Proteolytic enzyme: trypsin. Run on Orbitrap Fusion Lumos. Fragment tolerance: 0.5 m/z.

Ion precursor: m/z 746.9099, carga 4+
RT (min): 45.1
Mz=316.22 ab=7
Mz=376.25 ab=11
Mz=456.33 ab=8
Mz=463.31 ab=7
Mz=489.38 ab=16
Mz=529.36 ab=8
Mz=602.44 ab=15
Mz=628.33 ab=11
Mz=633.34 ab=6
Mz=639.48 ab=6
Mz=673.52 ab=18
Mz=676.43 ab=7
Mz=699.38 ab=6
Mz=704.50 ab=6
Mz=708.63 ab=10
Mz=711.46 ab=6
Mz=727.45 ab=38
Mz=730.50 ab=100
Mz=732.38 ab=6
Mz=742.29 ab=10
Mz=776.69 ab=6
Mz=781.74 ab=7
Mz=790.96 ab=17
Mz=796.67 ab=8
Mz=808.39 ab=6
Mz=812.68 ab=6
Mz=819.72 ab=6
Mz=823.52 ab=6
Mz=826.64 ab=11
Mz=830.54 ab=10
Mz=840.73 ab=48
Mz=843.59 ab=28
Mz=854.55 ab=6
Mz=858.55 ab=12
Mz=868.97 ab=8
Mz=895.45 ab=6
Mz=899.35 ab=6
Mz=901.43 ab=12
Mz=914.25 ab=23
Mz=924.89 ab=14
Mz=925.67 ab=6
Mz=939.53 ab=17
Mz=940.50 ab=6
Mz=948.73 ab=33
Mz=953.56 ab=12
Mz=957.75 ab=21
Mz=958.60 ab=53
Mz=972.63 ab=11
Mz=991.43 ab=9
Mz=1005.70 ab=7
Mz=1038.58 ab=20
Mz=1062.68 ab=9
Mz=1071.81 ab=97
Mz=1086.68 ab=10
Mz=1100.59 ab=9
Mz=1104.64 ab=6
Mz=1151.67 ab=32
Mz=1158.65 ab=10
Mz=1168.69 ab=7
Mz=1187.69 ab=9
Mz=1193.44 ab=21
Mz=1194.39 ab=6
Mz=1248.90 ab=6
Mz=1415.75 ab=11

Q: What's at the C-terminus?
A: Lysine, K.

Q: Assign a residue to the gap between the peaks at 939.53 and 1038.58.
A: With a residue mass of 99.07, valine (V) matches the gap of 99.05.

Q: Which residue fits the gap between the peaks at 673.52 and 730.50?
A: The spacing of 56.98 matches glycine (G), whose residue mass is 57.02.

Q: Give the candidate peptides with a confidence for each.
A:
  KIVDGDVPDVIKDGEVFSLDLGALLAGTK: 0.99

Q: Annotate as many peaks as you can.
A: y4 = 376.25 | y5 = 489.38 | y6 = 602.44 | y7 = 673.52 | y8 = 730.50 | y9 = 843.59 | y10 = 958.60 | y12 = 1158.65 | b4 = 456.33 | b6 = 628.33 | b7 = 727.45 | b9 = 939.53 | b10 = 1038.58 | b11 = 1151.67 | b15²⁺ = 790.96 | b16²⁺ = 840.73 | b17²⁺ = 914.25 | b18²⁺ = 957.75 | b24²⁺ = 1248.90 | y9-NH3 = 826.64 | b18-H2O²⁺ = 948.73 | b20-H2O²⁺ = 1062.68 | b20²⁺ or y11 = 1071.81

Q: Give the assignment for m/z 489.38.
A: Ion y5 is the peak at m/z 489.38: the last 5 residues (LAGTK), charge 1+.

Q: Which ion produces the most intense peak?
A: m/z 730.50: y8, the last 8 residues (GALLAGTK), charge 1+.